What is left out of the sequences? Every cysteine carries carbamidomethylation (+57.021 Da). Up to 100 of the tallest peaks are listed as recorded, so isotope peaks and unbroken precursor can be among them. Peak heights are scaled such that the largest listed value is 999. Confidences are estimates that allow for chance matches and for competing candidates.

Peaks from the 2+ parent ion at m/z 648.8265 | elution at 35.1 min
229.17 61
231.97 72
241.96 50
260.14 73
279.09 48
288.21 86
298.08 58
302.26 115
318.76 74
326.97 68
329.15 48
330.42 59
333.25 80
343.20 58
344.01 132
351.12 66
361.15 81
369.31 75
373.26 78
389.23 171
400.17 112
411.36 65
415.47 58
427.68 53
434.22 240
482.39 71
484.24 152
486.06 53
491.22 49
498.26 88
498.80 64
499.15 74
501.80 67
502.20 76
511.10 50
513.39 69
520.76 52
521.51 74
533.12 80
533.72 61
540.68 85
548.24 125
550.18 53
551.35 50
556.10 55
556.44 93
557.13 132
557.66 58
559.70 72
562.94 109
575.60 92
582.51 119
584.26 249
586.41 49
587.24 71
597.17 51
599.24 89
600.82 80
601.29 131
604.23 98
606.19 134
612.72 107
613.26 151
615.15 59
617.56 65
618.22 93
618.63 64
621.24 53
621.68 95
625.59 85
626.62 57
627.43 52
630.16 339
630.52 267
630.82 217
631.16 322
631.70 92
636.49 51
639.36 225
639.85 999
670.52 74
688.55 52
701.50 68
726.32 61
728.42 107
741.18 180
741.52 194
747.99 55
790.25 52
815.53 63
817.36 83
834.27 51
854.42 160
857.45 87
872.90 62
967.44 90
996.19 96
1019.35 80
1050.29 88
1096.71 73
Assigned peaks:
369.31 → y3
498.26 → y4
613.26 → y5
741.52 → y6
854.42 → y7
967.44 → y8
484.24 → y8^2+
599.24 → y10^2+
556.44 → b5
302.26 → a3
639.85 → parent-H2O^2+
Assignment: VTELLQDEHGR
Reliability: 99%
Elemental formula: C54H89N17O20 | Theoretical neutral mass: 1295.6470 Da | Mass error: -6.6 ppm | Intensity explained: 21% | Cleavages seen: 7 of 10 | Protein's organism: Prymnesium parvum | Order taken from the database: T2-E3, H9-R11

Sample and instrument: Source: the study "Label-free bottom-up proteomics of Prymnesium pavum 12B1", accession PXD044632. Organism(s): Prymnesium parvum. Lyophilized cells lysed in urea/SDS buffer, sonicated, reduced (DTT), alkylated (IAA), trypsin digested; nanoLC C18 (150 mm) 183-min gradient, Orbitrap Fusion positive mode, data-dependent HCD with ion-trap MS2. Experimental condition: strain: 12B1; material: lyophilized cell pellet; extract: tryptic peptides (urea/SDS lysate). The proteins underwent trypsin digestion. The peptide ions were fragmented by CID; the mass spectrometer was Orbitrap Fusion. Fragment tolerance: 0.5 m/z.